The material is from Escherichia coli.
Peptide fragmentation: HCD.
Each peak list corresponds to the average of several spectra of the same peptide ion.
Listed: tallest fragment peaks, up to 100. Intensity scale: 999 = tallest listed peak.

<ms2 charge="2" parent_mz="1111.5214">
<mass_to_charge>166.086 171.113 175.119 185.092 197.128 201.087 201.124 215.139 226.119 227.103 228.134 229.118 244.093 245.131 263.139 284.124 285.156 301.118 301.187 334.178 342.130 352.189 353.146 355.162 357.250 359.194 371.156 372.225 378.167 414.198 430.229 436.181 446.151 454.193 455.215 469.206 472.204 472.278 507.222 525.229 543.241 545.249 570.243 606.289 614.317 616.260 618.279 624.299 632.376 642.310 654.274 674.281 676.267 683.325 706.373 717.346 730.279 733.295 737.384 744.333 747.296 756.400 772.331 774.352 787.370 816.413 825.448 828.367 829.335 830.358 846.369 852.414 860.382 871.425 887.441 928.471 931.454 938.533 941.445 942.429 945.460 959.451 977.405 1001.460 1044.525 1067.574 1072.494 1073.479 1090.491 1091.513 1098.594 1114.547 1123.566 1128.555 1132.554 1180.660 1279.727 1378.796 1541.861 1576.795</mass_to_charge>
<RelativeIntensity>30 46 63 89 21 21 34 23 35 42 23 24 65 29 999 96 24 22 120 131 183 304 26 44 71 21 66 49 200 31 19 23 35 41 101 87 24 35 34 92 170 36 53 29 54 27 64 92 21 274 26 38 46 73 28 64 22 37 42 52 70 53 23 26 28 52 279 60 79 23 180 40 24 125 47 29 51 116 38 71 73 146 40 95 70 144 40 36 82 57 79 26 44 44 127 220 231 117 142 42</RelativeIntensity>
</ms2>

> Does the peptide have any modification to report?
None to report.

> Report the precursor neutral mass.
2221.028 Da = 2 × (m/z − 1.00728).

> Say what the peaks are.
166.086 y1; 263.139 y2; 378.167 y3; 1132.554 y11; 171.113 b2; 285.156 b3; 414.198 b4; 616.260 b6; 747.296 b7; 846.369 b8; 959.451 b9; 1090.491 b10; 245.131 y2-H2O; 1114.547 y11-H2O; 730.279 b7-NH3; 829.335 b8-NH3; 941.445 b9-H2O; 942.429 b9-NH3; 931.454 a9; 284.124 int(PDA); 359.194 int(STAV); 371.156 int(PDAS); 446.151 int(NESD); 472.204 int(PDAST); 543.241 int(PDASTA); 1091.513 b10 isotope

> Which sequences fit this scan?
{"GINESDMVLMPDASTAVIDPF": "secure"}